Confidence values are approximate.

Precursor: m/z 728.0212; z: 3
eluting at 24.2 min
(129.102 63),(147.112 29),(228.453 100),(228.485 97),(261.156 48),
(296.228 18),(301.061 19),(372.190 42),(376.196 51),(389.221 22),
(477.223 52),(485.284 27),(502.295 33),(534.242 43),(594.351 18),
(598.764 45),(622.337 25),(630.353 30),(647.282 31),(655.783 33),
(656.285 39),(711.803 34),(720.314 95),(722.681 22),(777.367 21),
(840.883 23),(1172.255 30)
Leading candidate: RVTQHESDNENEIQIQNK
Est. probability: 99%
Mods: none
Elemental formula: C88H144N30O35
Mass error: +0.3 ppm
Explained intensity: 70%
Bonds covered: 13 of 17
Source protein: Zinc finger MYM-type protein 4 (ZMYM4, Q5VZL5)
Protein positions: 116-133
Taxon: Homo sapiens
Ion assignments:
(129.102 63) [y1-H2O],(147.112 29) [y1],(228.453 100) [?],(228.485 97) [?],(261.156 48) [y2],
(296.228 18) [?],(301.061 19) [?],(372.190 42) [y3-NH3],(376.196 51) [b6++],(389.221 22) [y3],
(477.223 52) [b8++],(485.284 27) [b4],(502.295 33) [y4],(534.242 43) [b9++],(594.351 18) [?],
(598.764 45) [b10++],(622.337 25) [b5],(630.353 30) [y5],(647.282 31) [b11-NH3++],(655.783 33) [b11++],
(656.285 39) [b11++ iso1],(711.803 34) [b12-NH3++],(720.314 95) [b12++],(722.681 22) [?],(777.367 21) [?],
(840.883 23) [b14++],(1172.255 30) [?]

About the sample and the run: Organism(s): Homo sapiens. Sample conditions: strain: HEK-293T; material: nuclear extract; extract: mNeonGreen-Trap immunoprecipitation. Peptides were generated by digestion with trypsin. The instrument in this experiment was Orbitrap Exploris 480; ions were fragmented by HCD.